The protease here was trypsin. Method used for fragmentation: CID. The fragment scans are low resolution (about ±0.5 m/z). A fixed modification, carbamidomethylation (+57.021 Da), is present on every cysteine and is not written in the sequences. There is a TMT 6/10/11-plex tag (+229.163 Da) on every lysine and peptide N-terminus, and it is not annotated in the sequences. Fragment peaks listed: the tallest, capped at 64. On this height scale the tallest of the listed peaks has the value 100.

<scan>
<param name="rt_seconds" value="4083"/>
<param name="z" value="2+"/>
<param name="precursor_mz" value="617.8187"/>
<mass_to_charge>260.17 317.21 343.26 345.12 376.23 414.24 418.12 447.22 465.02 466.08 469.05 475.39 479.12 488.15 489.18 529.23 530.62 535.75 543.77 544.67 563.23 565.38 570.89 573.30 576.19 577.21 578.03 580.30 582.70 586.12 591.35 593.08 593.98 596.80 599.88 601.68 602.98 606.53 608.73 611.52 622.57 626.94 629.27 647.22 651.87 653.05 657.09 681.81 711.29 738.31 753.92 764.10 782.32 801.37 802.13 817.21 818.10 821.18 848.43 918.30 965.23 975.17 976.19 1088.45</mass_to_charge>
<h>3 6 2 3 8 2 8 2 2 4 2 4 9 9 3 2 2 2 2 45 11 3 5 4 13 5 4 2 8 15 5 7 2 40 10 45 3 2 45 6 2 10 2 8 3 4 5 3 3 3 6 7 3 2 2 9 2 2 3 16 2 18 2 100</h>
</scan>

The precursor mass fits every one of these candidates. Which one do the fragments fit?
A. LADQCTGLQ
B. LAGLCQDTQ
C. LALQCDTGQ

Choice A, LADQCTGLQ.

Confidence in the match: 99%
Annotation: 1088.45 [b8+]; 608.73 [p-H2O++]; 975.17 [b7+]; 918.30 [b6+]; 817.21 [b5+]; 418.12 [y4+]; 317.21 [y3+]; 657.09 [b4+]; 260.17 [y2+]; 414.24 [b2+]; 529.23 [b3+]; 821.18 [y7+]; 976.19 [b7+ isotope]; 818.10 [b5+ isotope]